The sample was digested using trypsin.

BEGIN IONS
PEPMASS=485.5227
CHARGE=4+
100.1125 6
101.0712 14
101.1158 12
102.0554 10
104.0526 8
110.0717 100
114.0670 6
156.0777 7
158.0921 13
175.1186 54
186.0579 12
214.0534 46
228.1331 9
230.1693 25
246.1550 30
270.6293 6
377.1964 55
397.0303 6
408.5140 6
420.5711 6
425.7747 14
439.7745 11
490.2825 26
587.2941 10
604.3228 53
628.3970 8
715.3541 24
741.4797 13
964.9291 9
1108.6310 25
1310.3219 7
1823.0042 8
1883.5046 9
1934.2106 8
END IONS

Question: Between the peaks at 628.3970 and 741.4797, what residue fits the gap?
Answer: The observed gap, 113.0827, agrees with the residue mass of leucine or isoleucine (L/I), 113.0841.

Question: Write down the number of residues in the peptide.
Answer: A total of 14 residues.

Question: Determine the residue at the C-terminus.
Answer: The residue is arginine (R).

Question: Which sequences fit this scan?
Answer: (+229.16)-RELLHTEVQNLMAR
Reliability: firm, 99%

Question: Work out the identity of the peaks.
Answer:
mz,ion
101.0712,imm Q
102.0554,imm E
104.0526,imm M
110.0717,imm H
158.0921,y1-NH3
175.1186,y1
228.1331,internal VQ
230.1693,tag ion
246.1550,y2
377.1964,y3
439.7745,b5++
490.2825,y4
587.2941,y5-NH3
604.3228,y5
628.3970,b3
715.3541,y6-NH3
741.4797,b4
1108.6310,b7